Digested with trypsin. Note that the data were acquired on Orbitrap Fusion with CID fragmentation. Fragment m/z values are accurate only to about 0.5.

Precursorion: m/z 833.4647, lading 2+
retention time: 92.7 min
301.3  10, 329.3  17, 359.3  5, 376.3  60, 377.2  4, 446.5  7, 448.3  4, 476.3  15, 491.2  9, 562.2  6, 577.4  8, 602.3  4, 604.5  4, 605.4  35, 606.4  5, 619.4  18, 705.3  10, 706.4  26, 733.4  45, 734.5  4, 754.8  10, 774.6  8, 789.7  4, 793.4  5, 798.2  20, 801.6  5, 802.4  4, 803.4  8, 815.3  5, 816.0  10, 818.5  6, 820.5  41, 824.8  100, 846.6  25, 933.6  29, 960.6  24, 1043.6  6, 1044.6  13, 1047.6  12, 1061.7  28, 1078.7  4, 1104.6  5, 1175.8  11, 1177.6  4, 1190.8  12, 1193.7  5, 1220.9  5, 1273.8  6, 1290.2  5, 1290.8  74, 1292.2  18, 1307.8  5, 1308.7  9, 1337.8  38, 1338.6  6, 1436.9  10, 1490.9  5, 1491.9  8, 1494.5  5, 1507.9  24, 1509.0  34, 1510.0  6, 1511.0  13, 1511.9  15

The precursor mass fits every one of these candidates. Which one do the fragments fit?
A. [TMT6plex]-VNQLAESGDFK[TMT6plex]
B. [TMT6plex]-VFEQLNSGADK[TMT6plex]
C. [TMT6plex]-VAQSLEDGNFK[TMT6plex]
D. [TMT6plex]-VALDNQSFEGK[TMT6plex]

The answer is [TMT6plex]-VFEQLNSGADK[TMT6plex], option B. Totals of matched b and y ions: 4 for A, 20 for B, 4 for C and 7 for D.

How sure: near certain, 99%
Annotation:
- a1, 301.3
- b1, 329.3
- y1-NH3, 359.3
- y1, 376.3
- y1+i, 377.2
- a2, 448.3
- b2, 476.3
- y2, 491.2
- y3, 562.2
- a3, 577.4
- b3, 605.4
- b3+i, 606.4
- y4, 619.4
- a4, 705.3
- y5, 706.4
- b4, 733.4
- b4+i, 734.5
- y6-NH3, 803.4
- y6, 820.5
- parent-H2O^2, 824.8
- b5, 846.6
- y7, 933.6
- b6, 960.6
- y8-H2O, 1043.6
- y8-NH3, 1044.6
- b7, 1047.6
- y8, 1061.7
- b8, 1104.6
- b9, 1175.8
- y9, 1190.8
- b10-NH3, 1273.8
- b10, 1290.8
- y10, 1337.8
- y10+i, 1338.6